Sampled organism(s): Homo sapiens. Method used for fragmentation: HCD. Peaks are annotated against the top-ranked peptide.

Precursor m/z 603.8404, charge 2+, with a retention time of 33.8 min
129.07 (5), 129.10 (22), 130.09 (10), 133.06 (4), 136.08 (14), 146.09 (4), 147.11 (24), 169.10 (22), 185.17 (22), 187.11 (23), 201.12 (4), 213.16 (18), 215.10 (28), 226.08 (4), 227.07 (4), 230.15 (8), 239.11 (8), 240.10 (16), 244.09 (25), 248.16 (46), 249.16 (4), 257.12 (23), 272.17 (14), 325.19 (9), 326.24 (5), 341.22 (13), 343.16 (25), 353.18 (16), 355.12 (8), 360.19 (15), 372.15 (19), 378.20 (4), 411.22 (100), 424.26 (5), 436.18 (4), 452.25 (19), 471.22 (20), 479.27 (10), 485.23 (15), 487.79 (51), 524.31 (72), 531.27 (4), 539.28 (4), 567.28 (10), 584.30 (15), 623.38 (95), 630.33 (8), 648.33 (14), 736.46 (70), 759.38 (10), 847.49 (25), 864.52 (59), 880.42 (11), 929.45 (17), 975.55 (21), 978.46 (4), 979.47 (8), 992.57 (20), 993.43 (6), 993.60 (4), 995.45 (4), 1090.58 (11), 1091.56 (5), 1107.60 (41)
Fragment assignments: 129.10 = y1-H2O; 130.09 = y1-NH3; 136.08 = Imm-Y; 147.11 = y1; 185.17 = internal IV-CO; 187.11 = a2; 213.16 = internal IV; 215.10 = b2; 230.15 = y2-H2O; 244.09 = internal DQ; 248.16 = y2; 257.12 = internal QQ; 326.24 = internal IVI; 341.22 = internal QIV; 343.16 = b3; 372.15 = internal DQQ; 378.20 = internal IYT; 411.22 = y3; 471.22 = b4; 485.23 = internal DQQI; 487.79 = y8-H2O 2+; 524.31 = y4; 567.28 = b5-NH3; 584.30 = b5; 623.38 = y5; 736.46 = y6; 847.49 = y7-NH3; 864.52 = y7; 975.55 = y8-NH3; 992.57 = y8; 1090.58 = y9-NH3; 1107.60 = y9
Top hit: VDQQIVIYTK
Confidence in the match: 0.99
Modifications: none
Elemental formula: C55H91N13O17
Mass error: +0.5 ppm
Matched intensity: 78%
Bonds covered: 9 of 9
Protein match: Tetraspanin-5 (TSPAN5, P62079)
Location: 210-219
Measured neutral mass: 1205.666 Da